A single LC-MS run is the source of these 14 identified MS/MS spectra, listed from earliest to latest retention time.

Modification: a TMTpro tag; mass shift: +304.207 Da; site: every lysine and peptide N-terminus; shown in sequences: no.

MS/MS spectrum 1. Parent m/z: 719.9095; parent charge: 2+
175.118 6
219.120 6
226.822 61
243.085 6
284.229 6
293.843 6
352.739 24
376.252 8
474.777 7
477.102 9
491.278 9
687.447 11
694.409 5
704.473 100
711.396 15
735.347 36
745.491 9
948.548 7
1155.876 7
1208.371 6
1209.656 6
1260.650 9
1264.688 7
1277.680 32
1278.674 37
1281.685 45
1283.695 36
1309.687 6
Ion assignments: 175.118 = y1 | 376.252 = b1 | 474.777 = y5^2 | 491.278 = b2 | 687.447 = y3-NH3 | 704.473 = y3 | 711.396 = prec-NH3^2 | 735.347 = b4 | 948.548 = y5 | 1264.688 = b6
Best match: ADEDPKR (probable, 85%)

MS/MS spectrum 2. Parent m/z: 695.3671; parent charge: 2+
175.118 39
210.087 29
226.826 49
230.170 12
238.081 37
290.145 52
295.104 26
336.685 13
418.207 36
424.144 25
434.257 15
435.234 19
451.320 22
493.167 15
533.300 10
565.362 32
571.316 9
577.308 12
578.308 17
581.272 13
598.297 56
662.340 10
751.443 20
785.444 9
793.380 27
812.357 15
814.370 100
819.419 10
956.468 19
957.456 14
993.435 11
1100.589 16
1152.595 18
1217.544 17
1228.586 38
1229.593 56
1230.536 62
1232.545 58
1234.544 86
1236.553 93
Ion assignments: 175.118 = y1 | 290.145 = y2 | 434.257 = b1 | 571.316 = b2 | 785.444 = b4 | 819.419 = y7 | 956.468 = y8 | 1100.589 = b7
Best match: EHTILSDDR (probable, 90%)
Probably co-isolated: SADSEYPYR (2+), giving 435.234 = y3 | 578.308 = b3 | 598.297 = y4 | 814.370 = y6

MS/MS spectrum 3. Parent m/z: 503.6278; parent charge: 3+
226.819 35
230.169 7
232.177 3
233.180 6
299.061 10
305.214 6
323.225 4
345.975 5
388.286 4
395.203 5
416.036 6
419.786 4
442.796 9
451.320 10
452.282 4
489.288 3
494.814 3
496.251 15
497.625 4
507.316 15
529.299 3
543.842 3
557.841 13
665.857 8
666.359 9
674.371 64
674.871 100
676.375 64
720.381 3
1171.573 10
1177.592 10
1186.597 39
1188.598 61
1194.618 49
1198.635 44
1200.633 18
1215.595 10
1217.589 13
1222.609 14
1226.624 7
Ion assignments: 305.214 = cleaved tag | 395.203 = y3 | 442.796 = b2^2 | 452.282 = b1 | 496.251 = y4 | 497.625 = prec-H2O^3 | 507.316 = b3^2 | 529.299 = y6^2 | 557.841 = b4^2
Best match: FKETYGR (probable, 90%)

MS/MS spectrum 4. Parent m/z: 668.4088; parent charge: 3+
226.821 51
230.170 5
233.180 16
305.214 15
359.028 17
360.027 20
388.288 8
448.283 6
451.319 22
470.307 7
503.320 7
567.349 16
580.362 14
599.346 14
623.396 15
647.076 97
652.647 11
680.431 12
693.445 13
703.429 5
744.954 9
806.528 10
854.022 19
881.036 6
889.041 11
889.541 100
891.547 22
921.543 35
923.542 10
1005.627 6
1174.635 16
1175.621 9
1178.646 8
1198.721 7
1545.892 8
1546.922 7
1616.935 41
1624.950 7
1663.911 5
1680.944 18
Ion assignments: 305.214 = cleaved tag | 451.319 = y1 | 503.320 = y6^2 | 580.362 = y2 | 599.346 = b5^2 | 647.076 = prec-CH4SO^3 | 693.445 = y3 | 703.429 = b7-H2O^2 | 806.528 = y4 | 1005.627 = y6
Best match: M[Oxidation]NKAQLIEK (probable, 90%)

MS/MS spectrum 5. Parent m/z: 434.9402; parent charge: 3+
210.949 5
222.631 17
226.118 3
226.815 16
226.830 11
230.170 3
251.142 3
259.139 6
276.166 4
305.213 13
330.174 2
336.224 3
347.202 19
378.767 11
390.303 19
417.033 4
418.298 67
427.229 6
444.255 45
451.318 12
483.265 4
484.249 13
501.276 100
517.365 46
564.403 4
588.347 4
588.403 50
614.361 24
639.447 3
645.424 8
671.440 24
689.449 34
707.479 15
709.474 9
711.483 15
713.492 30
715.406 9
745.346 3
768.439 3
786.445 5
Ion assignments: 222.631 = y4^2 | 226.118 = GPA internal | 251.142 = y5^2 | 259.139 = y2-NH3 | 276.166 = y2 | 305.213 = cleaved tag | 330.174 = y3-NH3 | 347.202 = y3 | 390.303 = a1 | 418.298 = b1 | 427.229 = y4-NH3 | 444.255 = y4 | 483.265 = y5-H2O | 484.249 = y5-NH3 | 501.276 = y5 | 517.365 = b2 | 588.403 = b3 | 614.361 = y6 | 671.440 = b4-H2O | 689.449 = b4 | 715.406 = y7 | 768.439 = y8-H2O | 786.445 = y8
Best match: IVATIGPATR (secure, 99%)

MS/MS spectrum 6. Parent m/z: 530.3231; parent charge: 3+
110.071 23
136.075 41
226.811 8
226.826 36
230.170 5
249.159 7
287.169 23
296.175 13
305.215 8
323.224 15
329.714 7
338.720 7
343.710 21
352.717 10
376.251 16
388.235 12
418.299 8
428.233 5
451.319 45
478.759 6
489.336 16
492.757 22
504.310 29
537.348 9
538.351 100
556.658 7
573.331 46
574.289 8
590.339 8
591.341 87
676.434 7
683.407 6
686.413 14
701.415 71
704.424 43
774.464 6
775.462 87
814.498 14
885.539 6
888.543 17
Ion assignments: 136.075 = immonium Y | 305.215 = cleaved tag | 376.251 = b1 | 451.319 = y1 | 504.310 = b2 | 538.351 = y2 | 573.331 = b3-H2O | 591.341 = b3 | 676.434 = a4 | 683.407 = y3-H2O | 686.413 = b4-H2O | 701.415 = y3 | 704.424 = b4 | 775.462 = b5 | 814.498 = y4 | 885.539 = y5 | 888.543 = b6
Best match: AQSIAIYSK (secure, 99%)

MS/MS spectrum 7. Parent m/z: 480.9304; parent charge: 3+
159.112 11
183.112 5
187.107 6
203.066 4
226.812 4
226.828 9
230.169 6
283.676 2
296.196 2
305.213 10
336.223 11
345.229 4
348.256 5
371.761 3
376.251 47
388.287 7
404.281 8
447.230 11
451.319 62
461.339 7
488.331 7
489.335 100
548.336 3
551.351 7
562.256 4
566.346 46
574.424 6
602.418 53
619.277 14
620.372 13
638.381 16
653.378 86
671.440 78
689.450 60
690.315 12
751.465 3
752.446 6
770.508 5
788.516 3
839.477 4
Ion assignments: 305.213 = cleaved tag | 404.281 = b1 | 447.230 = y4 | 551.351 = b2 | 562.256 = y5 | 619.277 = y6 | 620.372 = b3-H2O | 638.381 = b3 | 690.315 = y7 | 751.465 = b4
Best match: VFSLAGDASNR (probable, 90%)
Probably co-isolated: ALLSVSDK (3+), giving 451.319 = y1 | 489.335 = b2 | 566.346 = y2 | 602.418 = b3 | 653.378 = y3 | 689.450 = b4 | 752.446 = y4 | 788.516 = b5 | 839.477 = y5

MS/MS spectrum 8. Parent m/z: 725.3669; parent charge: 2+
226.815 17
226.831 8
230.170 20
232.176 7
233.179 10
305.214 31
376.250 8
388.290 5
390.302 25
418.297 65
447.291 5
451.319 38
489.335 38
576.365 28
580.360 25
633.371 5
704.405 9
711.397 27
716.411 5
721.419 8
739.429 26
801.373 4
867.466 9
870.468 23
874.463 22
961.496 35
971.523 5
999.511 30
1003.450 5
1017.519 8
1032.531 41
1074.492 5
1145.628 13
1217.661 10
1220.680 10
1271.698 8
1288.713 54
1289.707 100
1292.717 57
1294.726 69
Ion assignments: 305.214 = cleaved tag | 376.250 = b1 | 447.291 = b2 | 633.371 = b3 | 704.405 = b4 | 867.466 = b5 | 1003.450 = y7 | 1074.492 = y8
Best match: AAWAYYNMR (probable, 90%)

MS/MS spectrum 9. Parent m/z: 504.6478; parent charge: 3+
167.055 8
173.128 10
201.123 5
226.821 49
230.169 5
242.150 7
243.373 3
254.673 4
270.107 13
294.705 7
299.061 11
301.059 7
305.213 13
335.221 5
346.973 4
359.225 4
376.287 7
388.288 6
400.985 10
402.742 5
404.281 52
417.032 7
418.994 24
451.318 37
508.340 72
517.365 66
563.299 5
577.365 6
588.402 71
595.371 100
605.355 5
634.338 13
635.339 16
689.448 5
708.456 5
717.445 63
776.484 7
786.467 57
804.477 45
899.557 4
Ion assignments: 173.128 = SL-CO internal | 201.123 = SL internal | 254.673 = y2^2 | 305.213 = cleaved tag | 376.287 = a1 | 404.281 = b1 | 451.318 = y1 | 508.340 = y2 | 517.365 = b2 | 577.365 = y3-H2O | 588.402 = b3 | 595.371 = y3 | 689.448 = a4 | 708.456 = y4 | 717.445 = b4 | 776.484 = a5 | 786.467 = b5-H2O | 804.477 = b5 | 899.557 = b6-H2O
Best match: VLAESLSGK (secure, 99%)

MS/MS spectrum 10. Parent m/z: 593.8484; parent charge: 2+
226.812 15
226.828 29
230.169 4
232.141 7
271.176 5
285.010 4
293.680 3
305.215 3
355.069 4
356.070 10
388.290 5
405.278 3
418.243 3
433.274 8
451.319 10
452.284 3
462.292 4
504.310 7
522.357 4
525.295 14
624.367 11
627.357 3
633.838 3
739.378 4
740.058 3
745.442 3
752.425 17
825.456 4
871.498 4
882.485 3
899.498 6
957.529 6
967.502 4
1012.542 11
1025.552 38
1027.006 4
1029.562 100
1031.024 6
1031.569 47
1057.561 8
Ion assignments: 271.176 = y2-NH3 | 305.215 = cleaved tag | 418.243 = y3-NH3 | 525.295 = b2 | 624.367 = b3 | 752.425 = b4 | 825.456 = y6 | 871.498 = a5 | 882.485 = b5-NH3 | 899.498 = b5
Best match: GYVQFLR (probable, 90%)

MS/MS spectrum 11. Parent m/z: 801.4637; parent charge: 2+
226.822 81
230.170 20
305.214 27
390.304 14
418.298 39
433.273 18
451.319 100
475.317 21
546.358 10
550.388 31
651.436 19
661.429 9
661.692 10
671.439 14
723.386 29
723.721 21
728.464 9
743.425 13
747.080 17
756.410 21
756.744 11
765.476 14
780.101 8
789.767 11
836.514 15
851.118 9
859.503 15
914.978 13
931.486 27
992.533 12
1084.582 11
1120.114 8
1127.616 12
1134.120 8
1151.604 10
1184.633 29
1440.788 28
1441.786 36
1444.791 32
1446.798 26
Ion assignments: 305.214 = cleaved tag | 390.304 = a1 | 418.298 = b1 | 451.319 = y1 | 475.317 = b2 | 671.439 = b4 | 728.464 = b5 | 743.425 = y3 | 859.503 = b6 | 931.486 = y5 | 1127.616 = y7 | 1151.604 = b8 | 1184.633 = y8
Best match: LGPVGMYEK (secure, 99%)

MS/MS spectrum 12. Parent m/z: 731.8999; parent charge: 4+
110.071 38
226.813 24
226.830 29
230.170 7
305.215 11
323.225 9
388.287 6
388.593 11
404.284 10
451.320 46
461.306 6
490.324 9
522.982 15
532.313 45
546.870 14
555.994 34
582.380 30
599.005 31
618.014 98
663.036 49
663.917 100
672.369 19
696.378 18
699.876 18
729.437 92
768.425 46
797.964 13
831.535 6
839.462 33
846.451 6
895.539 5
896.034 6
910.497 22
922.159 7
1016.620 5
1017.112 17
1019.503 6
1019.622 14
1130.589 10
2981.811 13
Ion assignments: 110.071 = immonium H | 305.215 = cleaved tag | 451.320 = y1 | 490.324 = b3^2 | 532.313 = b8^3 | 546.870 = b4^2 | 555.994 = b9^3 | 582.380 = b5^2 | 599.005 = b10^3 | 618.014 = b11^3 | 663.917 = b6^2 | 672.369 = b12^3 | 729.437 = b7^2 | 768.425 = y4 | 797.964 = b8^2 | 839.462 = y5 | 910.497 = y6 | 1130.589 = y8
Best match: LKELAYMHAEGYAAGEMK (secure, 99%)

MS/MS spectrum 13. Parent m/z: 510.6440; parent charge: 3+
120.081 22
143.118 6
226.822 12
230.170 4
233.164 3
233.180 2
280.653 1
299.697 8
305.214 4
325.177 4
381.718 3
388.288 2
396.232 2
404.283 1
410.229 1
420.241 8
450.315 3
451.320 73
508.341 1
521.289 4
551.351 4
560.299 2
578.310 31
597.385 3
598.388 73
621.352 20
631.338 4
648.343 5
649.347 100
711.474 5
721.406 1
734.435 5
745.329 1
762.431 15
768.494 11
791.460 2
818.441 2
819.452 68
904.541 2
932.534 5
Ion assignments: 120.081 = immonium F | 299.697 = y2^2 | 305.214 = cleaved tag | 420.241 = b1 | 451.320 = y1 | 521.289 = b2 | 560.299 = b3-H2O | 578.310 = b3 | 598.388 = y2 | 621.352 = a4 | 631.338 = b4-H2O | 649.347 = b4 | 711.474 = y3 | 734.435 = a5 | 762.431 = b5 | 768.494 = y4 | 791.460 = a6 | 819.452 = b6 | 904.541 = a7 | 932.534 = b7
Best match: DTGALGLFK (secure, 99%)

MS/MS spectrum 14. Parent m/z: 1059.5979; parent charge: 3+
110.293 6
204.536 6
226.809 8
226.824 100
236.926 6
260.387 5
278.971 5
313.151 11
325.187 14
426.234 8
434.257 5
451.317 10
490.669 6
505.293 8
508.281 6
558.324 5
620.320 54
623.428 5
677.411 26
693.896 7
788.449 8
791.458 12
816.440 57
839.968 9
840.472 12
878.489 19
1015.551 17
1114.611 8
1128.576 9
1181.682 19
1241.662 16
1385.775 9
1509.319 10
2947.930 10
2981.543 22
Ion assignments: 313.151 = PSQ internal | 325.187 = PLN internal | 426.234 = PSQL internal | 434.257 = b1 | 451.317 = y1 | 505.293 = b2 | 508.281 = y6^2 | 620.320 = b3 | 677.411 = y3 | 788.449 = a5 | 791.458 = y4 | 816.440 = b5 | 878.489 = y5 | 1015.551 = y6 | 1114.611 = y7 | 1128.576 = b8 | 1241.662 = b9 | 1385.775 = y10
Best match: EADPVPSQLPLNLIGTLVHSNPEK (secure, 99%)

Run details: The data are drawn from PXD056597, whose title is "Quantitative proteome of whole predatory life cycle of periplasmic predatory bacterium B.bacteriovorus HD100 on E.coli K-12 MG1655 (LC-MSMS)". The sample derives from Bdellovibrio bacteriovorus HD100. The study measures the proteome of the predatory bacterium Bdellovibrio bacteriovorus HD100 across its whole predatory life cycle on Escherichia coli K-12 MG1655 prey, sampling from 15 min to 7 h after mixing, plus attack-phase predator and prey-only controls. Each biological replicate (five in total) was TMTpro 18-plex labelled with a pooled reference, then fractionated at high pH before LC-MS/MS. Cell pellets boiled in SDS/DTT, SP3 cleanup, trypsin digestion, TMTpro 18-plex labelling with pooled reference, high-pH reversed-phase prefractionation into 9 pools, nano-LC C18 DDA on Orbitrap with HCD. Sample details: strain: HD100 and K-12 MG1655; material: cell pellet; genotype: wild type; medium: Ca/HEPES buffer. Enzyme used for proteolysis: trypsin. Mass spectrometer used: Orbitrap Fusion Lumos.